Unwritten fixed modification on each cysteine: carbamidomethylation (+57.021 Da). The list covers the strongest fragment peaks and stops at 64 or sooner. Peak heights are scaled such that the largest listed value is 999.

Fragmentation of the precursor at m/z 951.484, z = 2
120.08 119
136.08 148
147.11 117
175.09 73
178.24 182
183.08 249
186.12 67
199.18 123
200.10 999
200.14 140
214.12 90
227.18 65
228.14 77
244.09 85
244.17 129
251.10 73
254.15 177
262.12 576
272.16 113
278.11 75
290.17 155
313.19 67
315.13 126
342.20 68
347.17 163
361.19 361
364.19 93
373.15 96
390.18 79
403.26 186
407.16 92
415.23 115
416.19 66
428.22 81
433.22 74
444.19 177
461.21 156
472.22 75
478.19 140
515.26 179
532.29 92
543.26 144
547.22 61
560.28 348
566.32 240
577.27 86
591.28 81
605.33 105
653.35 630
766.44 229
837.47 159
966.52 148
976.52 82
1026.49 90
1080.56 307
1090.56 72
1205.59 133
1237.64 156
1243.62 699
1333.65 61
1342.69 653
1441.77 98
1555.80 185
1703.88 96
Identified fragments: y1 +K (147.11), y2 +E(+14.02) (290.17), y3 +L (403.26), y4 +Y (566.32), y5 +S (653.35), y6 +I (766.44), y7 +A (837.47), y8 +E (966.52), y9 +N (1080.56), y10 +Y (1243.62), y11 +V (1342.69), y12 +V (1441.77), y13 +N (1555.80), b2 +AQ (200.10), b3 +F (347.17), b4 +N (461.21), b5 +V (560.28), y2-18 (272.16), b2-17 (183.08), b4-17 (444.19), b5-17 (543.26), a4 (433.22), a5 (532.29), int(NV-28) (186.12), int(NV) (214.12), int(NE) (244.09), int(SY) (251.10), int(FN) (262.12), int(YN) (278.11), int(NVV) (313.19), int(NEA) (315.13), int(FNV) (361.19), int(ISY) (364.19), int(QFN) (390.18), int(YNE) (407.16), int(NEAI) (428.22), int(YNEA) (478.19), imm. F (120.08), imm. Y (136.08)
Likeliest peptide: AQFNVVYNEAISYLE(+14.02)K
Reliability: 0.90
Calculated mass: 1900.9571 Da
Explained intensity: 77%
Bond coverage: 14 of 15
Neutral mass: 1900.953 Da
Residues the ladder does not order: A1-Q2

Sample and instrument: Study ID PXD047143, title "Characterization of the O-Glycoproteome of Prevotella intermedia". The origin of the sample is Prevotella intermedia ATCC 25611 = DSM 20706. Recorded for this sample: strain: ATCC 25611. The digest was prepared with trypsin. Measurements were performed with Orbitrap Fusion Lumos as the instrument.